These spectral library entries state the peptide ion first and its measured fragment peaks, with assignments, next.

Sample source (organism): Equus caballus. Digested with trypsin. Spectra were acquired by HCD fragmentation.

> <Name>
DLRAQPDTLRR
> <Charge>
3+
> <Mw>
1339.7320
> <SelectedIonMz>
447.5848
ProductMz & Relative & ion \\
147.1127 & 3 &  \\
149.0234 & 100 &  \\
149.0444 & 5 &  \\
155.0812 & 2 &  \\
158.0925 & 2 & y(1)-NH3 \\
167.0340 & 8 &  \\
167.0554 & 4 &  \\
173.1284 & 3 &  \\
175.1191 & 12 & y(1) \\
187.1433 & 3 &  \\
201.1233 & 5 & a(2) \\
213.0875 & 2 &  \\
223.0641 & 2 &  \\
225.0424 & 3 &  \\
226.1189 & 2 &  \\
227.0413 & 1 &  \\
234.1442 & 2 &  \\
251.1665 & 2 &  \\
273.1793 & 10 & y(4)++ \\
326.9849 & 2 &  \\
343.0162 & 2 &  \\
344.9954 & 2 &  \\
359.0279 & 8 &  \\
361.0263 & 29 &  \\
409.2422 & 7 & y(10)+++ \\
469.2902 & 2 &  \\
478.7668 & 2 & y(8)++ \\
528.3276 & 2 & y(4)-NH3 \\
584.3142 & 2 & b(5) \\
660.3105 & 2 &  \\
681.3607 & 3 & b(6) \\
719.3493 & 2 &  \\
765.3591 & 2 &  \\
796.3934 & 3 & b(7) \\
//
Confidence in the match: 0.99

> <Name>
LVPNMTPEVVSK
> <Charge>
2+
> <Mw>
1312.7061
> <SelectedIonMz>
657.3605
ProductMz & Relative & ion \\
147.1125 & 16 & y(1) \\
158.0925 & 6 &  \\
159.1128 & 7 &  \\
167.0812 & 24 &  \\
175.1188 & 32 &  \\
184.1076 & 20 &  \\
185.1646 & 57 & a(2) \\
187.1078 & 5 &  \\
195.0765 & 7 &  \\
199.1069 & 10 &  \\
212.1026 & 100 &  \\
213.1596 & 14 & b(2) \\
215.1388 & 5 &  \\
216.1336 & 8 & y(2)-H2O \\
225.0981 & 6 &  \\
226.1181 & 9 &  \\
227.1021 & 24 &  \\
234.1442 & 36 & y(2) \\
246.0909 & 5 &  \\
249.1591 & 29 &  \\
250.1182 & 14 &  \\
255.1461 & 6 &  \\
272.1707 & 9 &  \\
298.1212 & 7 &  \\
326.1713 & 43 & int(PEV) \\
329.6924 & 6 & y(6)++ \\
333.2131 & 26 & y(3) \\
343.1427 & 29 & int(PNM) \\
397.2463 & 8 &  \\
399.1696 & 16 &  \\
400.1930 & 6 &  \\
409.1561 & 8 &  \\
425.2399 & 19 & int(PEVV) \\
426.1817 & 13 &  \\
427.1715 & 8 &  \\
427.2215 & 8 &  \\
432.2814 & 19 & y(4) \\
444.1907 & 21 & int(PNMT) \\
526.2893 & 9 &  \\
542.7747 & 6 & y(10)-NH3++ \\
551.2848 & 23 & y(10)++ \\
559.2902 & 20 &  \\
569.3066 & 7 &  \\
586.3312 & 34 &  \\
639.3442 & 5 &  \\
640.3535 & 12 &  \\
670.2908 & 8 &  \\
672.3167 & 11 &  \\
672.8303 & 5 &  \\
680.8322 & 24 &  \\
737.3760 & 21 &  \\
751.3499 & 5 &  \\
756.4374 & 21 &  \\
759.4229 & 39 & y(7) \\
769.3514 & 10 &  \\
818.9070 & 20 &  \\
824.4459 & 6 &  \\
872.4611 & 6 & y(8)-H2O \\
890.4633 & 36 & y(8) \\
893.4941 & 8 &  \\
980.5335 & 6 &  \\
1004.5061 & 38 & y(9) \\
1081.5796 & 6 &  \\
1101.5541 & 17 & y(10) \\
//
Confidence in the match: 0.99

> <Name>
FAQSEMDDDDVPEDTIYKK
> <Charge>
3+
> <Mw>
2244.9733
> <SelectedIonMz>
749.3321
ProductMz & Relative & ion \\
147.1127 & 11 & y(1) \\
169.1333 & 3 &  \\
173.1284 & 10 &  \\
175.1187 & 8 &  \\
187.1439 & 22 &  \\
189.0870 & 7 &  \\
191.1175 & 30 & a(2) \\
198.0867 & 7 &  \\
199.0713 & 8 &  \\
199.1074 & 12 &  \\
200.1028 & 4 &  \\
201.1231 & 6 &  \\
203.0663 & 4 &  \\
204.0863 & 3 &  \\
215.1389 & 15 &  \\
216.0983 & 6 &  \\
217.0815 & 17 &  \\
219.1128 & 20 & b(2) \\
227.1020 & 14 &  \\
231.0612 & 15 &  \\
247.0746 & 6 &  \\
275.2076 & 16 & y(2) \\
292.1652 & 15 &  \\
298.1754 & 13 &  \\
310.1036 & 6 &  \\
316.1863 & 8 &  \\
328.1140 & 8 &  \\
330.1668 & 3 & int(DTI) \\
342.1292 & 26 & int(PED) \\
345.1402 & 4 & int(QSE) \\
346.0873 & 11 & int(DDD) \\
347.1708 & 8 & b(3) \\
348.1220 & 3 & int(SEM) \\
362.1009 & 6 & int(MDD) \\
425.1664 & 17 &  \\
438.2704 & 20 & y(3) \\
443.1773 & 19 & int(PEDT) \\
461.1139 & 15 & int(DDDD) \\
472.2879 & 9 &  \\
497.2668 & 31 & y(8)++ \\
510.2593 & 3 &  \\
528.2687 & 8 &  \\
538.2518 & 12 &  \\
551.3546 & 5 & y(4) \\
556.2559 & 12 &  \\
592.1543 & 10 &  \\
652.4001 & 14 & y(5) \\
691.3267 & 3 &  \\
719.3206 & 13 & int(PEDTIY) \\
740.3825 & 4 &  \\
767.4307 & 14 & y(6) \\
808.2326 & 6 &  \\
847.4219 & 10 &  \\
865.4277 & 7 &  \\
867.5037 & 46 &  \\
896.4727 & 12 & y(7) \\
918.2766 & 6 &  \\
975.5068 & 7 & y(8)-H2O \\
993.5241 & 100 & y(8) \\
1083.5742 & 21 &  \\
1092.5890 & 7 & y(9) \\
1207.6222 & 4 & y(10) \\
1283.7003 & 5 &  \\
1437.6727 & 3 & y(12) \\
//
Confidence in the match: 0.99